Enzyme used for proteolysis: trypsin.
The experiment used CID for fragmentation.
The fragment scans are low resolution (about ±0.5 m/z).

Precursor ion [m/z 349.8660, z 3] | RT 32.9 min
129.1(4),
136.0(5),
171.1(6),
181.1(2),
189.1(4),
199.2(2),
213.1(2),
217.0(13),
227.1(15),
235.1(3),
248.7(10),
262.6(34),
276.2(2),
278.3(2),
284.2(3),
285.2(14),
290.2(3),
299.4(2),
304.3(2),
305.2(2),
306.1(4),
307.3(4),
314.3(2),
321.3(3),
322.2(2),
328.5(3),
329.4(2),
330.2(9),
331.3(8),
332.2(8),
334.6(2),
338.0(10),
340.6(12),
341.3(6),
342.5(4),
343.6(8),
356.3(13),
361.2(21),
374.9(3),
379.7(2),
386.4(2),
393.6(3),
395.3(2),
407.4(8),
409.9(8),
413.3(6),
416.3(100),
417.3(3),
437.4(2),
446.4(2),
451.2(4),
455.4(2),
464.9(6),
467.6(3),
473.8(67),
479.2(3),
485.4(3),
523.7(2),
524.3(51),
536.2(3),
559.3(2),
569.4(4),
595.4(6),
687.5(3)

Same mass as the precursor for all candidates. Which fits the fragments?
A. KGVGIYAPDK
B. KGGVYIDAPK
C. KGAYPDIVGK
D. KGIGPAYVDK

Best fit: D

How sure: 0.99
Assigned peaks:
- y1-18, 129.1
- imm. Y, 136.0
- b5^2+, 227.1
- b6^2+, 262.6
- y6-18^2+, 338.0
- b4, 356.3
- y3, 361.2
- y4, 524.3
- y5, 595.4
- b7, 687.5